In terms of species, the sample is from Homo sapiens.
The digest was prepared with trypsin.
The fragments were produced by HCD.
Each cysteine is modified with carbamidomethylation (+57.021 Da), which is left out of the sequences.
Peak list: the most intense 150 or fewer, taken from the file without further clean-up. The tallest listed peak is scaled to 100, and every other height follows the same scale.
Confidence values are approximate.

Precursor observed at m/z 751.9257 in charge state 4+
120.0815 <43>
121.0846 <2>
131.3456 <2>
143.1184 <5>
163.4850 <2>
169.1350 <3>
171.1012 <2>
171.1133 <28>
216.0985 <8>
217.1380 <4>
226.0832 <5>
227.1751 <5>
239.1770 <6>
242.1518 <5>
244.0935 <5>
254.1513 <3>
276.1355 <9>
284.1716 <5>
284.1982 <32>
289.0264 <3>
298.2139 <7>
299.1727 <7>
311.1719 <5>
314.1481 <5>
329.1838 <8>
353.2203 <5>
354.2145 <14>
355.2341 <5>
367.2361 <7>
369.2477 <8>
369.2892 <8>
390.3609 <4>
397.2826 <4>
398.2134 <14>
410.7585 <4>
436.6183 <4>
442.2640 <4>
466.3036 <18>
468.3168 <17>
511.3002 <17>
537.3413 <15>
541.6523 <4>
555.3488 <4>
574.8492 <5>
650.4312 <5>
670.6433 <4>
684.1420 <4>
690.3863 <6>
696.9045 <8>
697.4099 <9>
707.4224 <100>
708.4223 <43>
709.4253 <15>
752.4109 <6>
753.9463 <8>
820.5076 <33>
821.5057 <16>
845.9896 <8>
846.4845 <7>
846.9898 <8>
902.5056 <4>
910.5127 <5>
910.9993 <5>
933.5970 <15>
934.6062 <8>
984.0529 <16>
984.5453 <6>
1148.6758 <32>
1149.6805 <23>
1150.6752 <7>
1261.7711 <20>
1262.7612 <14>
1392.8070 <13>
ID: VALLASLQDGAFQNALMISQLLPVLNHK
Match probability: 0.99
Mods: none
Molecular formula: C136H226N36O38S
Calculated monoisotopic mass: 3003.6579 Da
Mass error: +5.2 ppm
Intensity explained: 83%
Ions assigned: 284.1716 (y2), 398.2134 (y3), 511.3002 (y4), 171.1012 (y4+++), 707.4224 (y6), 354.2145 (y6++), 820.5076 (y7), 410.7585 (y7++), 933.5970 (y8), 1148.6758 (y10), 574.8492 (y10++), 1261.7711 (y11), 1392.8070 (y12), 696.9045 (y12++), 845.9896 (y15++), 171.1133 (b2), 284.1982 (b3), 397.2826 (b4), 468.3168 (b5), 555.3488 (b6), 690.3863 (y6-NH3), 537.3413 (b6-H2O), 650.4312 (b7-H2O), 143.1184 (a2), 369.2892 (a4), 216.0985 (internal-SQ), 227.1751 (internal-LL), 242.1518 (internal-LQ), 244.0935 (internal-QD), 276.1355 (internal-FQ), 298.2139 (internal-ALL), 299.1727 (internal-NAL), 311.1719 (internal-SLQ-H2O), 314.1481 (internal-QNA), 329.1838 (internal-SLQ), 355.2341 (internal-QLL), 369.2477 (internal-ALLA), 442.2640 (internal-ISQL), 120.0815 (F immonium), 121.0846 (F immonium M+1), 697.4099 (y12++ M+1), 708.4223 (y6 M+1), 709.4253 (y6 M+2), 821.5057 (y7 M+1), 846.4845 (y15++ M+1), 846.9898 (y15++ M+2), 934.6062 (y8 M+1), 1149.6805 (y10 M+1), 1150.6752 (y10 M+2)